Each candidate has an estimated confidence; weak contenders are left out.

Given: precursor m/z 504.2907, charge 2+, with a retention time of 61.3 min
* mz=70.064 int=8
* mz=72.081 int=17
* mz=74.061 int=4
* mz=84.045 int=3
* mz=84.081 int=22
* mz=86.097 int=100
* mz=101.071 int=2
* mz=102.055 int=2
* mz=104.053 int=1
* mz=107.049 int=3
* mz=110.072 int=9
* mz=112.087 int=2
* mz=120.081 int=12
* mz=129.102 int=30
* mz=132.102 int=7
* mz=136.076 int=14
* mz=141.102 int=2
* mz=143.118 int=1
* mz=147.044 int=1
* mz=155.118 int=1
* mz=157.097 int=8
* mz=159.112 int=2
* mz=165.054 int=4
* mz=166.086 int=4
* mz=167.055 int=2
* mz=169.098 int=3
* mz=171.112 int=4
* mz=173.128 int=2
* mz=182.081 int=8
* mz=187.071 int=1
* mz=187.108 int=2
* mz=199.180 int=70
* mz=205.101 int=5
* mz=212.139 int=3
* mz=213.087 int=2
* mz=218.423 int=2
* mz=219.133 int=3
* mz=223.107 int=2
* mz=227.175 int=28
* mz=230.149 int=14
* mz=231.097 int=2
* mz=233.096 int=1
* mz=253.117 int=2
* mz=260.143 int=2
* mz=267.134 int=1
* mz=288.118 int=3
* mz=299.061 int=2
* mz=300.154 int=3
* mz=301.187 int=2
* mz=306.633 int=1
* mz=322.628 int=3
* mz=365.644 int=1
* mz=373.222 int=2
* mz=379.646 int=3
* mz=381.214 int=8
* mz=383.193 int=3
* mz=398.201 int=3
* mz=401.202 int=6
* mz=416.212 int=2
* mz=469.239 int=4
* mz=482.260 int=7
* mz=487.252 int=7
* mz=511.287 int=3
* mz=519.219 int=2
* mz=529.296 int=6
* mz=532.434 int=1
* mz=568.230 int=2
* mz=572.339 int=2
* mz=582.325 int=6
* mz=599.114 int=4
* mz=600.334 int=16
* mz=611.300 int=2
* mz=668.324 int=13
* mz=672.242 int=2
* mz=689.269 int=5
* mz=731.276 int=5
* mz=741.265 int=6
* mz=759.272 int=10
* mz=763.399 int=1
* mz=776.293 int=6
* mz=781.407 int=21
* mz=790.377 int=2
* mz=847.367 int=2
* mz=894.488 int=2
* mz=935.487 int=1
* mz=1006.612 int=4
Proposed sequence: IILGETKAY, 0.99
Monoisotopic mass: 1006.5699 Da; Error: -3.0 ppm; Matched intensity: 58%; Backbone bonds with an ion: 8 of 8; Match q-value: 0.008; Species: Homo sapiens; Stretches of unproven order: none
Interpreted peaks: imm. T at 74.061, imm. E-H2O at 84.045, imm. K-NH3 at 84.081, imm. L/I at 86.097, imm. E at 102.055, imm. Y at 136.076, int(LG-CO) at 143.118, int(LG) at 171.112, y1 at 182.081, int(GE) at 187.071, a2 at 199.180, int(TK-H2O) at 212.139, int(ET-H2O) at 213.087, b2 at 227.175, int(TK) at 230.149, int(ET) at 231.097, y2 at 253.117, int(GET) at 288.118, int(LGE) at 300.154, int(TKA) at 301.187, y3 at 381.214, int(LGET) at 401.202, int(GETK) at 416.212, y4 at 482.260, y5 at 611.300, y6 at 668.324, y7-H2O at 763.399, y7 at 781.407, y8 at 894.488

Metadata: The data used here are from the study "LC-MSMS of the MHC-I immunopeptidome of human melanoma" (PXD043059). Species of origin: Homo sapiens. Conditions of this sample: extract: MHC class I immunoprecipitated peptides. No protease was used to prepare these peptides. The instrument was orbitrap.